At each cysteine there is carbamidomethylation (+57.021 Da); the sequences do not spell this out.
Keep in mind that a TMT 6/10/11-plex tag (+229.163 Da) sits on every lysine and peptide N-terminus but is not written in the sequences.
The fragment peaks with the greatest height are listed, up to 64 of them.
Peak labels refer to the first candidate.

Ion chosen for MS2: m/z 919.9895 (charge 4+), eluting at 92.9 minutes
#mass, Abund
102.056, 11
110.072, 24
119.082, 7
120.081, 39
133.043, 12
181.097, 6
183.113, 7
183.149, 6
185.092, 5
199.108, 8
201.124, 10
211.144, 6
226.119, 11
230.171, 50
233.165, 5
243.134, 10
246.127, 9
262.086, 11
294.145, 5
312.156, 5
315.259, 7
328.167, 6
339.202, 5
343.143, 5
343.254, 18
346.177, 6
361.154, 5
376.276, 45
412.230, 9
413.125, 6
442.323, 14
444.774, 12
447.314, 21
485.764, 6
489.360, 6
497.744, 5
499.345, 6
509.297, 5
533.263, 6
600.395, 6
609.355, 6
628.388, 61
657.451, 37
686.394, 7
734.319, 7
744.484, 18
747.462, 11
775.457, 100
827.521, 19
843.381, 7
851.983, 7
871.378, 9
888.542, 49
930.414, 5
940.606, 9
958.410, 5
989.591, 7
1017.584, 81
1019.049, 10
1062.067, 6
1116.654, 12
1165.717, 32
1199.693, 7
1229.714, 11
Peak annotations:
* 376.276 = y1 +K
* 447.314 = y2 +A
* 657.451 = y4 +PL
* 744.484 = y5 +S
* 1229.714 = y9
* 343.254 = b1 +L
* 442.323 = b2 +V
* 499.345 = b3 +G
* 628.388 = b4 +E
* 775.457 = b5 +F
* 888.542 = b6 +L
* 1017.584 = b7 +E
* 1116.654 = b8 +V
* 827.521 = y6-64
* 940.606 = y7-64
* 1165.717 = y9-64
* 1199.693 = b9-18
* 315.259 = a1
* 600.395 = a4
* 747.462 = a5
* 989.591 = a7
* 181.097 = internal-PT-18
* 183.113 = internal-VT-18
* 183.149 = internal-PL-28
* 185.092 = internal-SP
* 199.108 = internal-PT
* 201.124 = internal-VT
* 211.144 = internal-PL
* 226.119 = internal-PQ
* 243.134 = internal-LE
* 262.086 = internal-TC
* 328.167 = internal-PTF-18
* 339.202 = internal-PQI
* 343.143 = internal-VTC-18
* 346.177 = internal-PTF
* 361.154 = internal-VTC
* 413.125 = internal-CDH
* 734.319 = internal-PTFICD
* 102.056 = immonium E
* 110.072 = immonium H
* 120.081 = immonium F
* 133.043 = immonium C(cam)
* 230.171 = tag ion
Proposed sequence: LVGEFLEVTCISPTFICDHPQIM[Oxidation]SPLAK
How sure: 0.90
Close rivals: none
Modifications: oxidation on M23
Formula: C160[13C]8H268N36[15N]2O47S3
Calculated monoisotopic mass: 3675.9120 Da
Backbone bonds with an ion: 13 of 27
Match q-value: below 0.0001
Residues the ladder does not order: T9-H19, P20-M23, P25-L26

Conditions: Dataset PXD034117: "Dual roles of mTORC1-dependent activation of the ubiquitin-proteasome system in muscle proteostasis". Sampled organism(s): Mus musculus. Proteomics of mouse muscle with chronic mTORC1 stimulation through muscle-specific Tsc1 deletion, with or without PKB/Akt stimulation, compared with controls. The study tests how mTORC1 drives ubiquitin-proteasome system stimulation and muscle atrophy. Recorded for this sample: material: skeletal muscle. Protease for the digest: trypsin. Mass spectrometer used: Q Exactive HF.